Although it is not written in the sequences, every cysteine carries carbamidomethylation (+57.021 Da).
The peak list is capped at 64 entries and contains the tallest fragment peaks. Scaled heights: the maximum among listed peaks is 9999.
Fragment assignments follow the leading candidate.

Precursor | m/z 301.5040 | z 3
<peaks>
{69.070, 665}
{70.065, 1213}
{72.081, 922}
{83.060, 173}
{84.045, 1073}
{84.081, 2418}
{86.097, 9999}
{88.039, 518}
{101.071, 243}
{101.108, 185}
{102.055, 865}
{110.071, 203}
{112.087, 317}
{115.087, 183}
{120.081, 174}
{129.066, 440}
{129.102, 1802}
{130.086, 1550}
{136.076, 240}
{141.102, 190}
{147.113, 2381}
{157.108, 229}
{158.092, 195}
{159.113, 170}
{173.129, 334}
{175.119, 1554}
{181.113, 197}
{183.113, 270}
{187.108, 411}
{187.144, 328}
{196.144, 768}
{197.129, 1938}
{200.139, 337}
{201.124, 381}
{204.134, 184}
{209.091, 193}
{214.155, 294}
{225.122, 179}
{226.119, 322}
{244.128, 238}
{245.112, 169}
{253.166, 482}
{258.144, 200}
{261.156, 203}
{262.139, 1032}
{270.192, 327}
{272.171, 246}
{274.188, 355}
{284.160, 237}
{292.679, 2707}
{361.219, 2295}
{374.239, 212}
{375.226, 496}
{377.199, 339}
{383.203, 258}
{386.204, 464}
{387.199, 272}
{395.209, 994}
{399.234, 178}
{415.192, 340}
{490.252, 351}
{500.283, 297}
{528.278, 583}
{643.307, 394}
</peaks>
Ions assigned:
y1 147.113
y2 262.139
y3 375.226
y6^2+ 395.209
b2 270.192
b3 399.234
b4 528.278
y1-H2O 129.102
y1-NH3 130.086
y2-H2O 244.128
y2-NH3 245.112
y6-H2O^2+ 386.204
b2-NH3 253.166
a4 500.283
internal REE 415.192
Imm-E-H2O 84.045
Imm-K-NH3 84.081
Imm-L/I 86.097
Imm-D 88.039
Imm-K 101.108
Imm-E 102.055
Imm-R-NH3 112.087
Call: IREEIDK (very likely)
Chemical formula: C38H67N11O14
Precursor mass error: +3.6 ppm
Matched intensity: 56%
Backbone bonds with an ion: 6 of 6
Observed mass: 901.490 Da

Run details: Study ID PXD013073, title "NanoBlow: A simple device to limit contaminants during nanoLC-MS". Sample origin: Mus musculus. Recorded for this sample: material: brain tryptic digest; dose: 100 ng peptide injected. The protein sample was treated with trypsin for digestion. The instrument was Q Exactive, and the fragmentation method was HCD.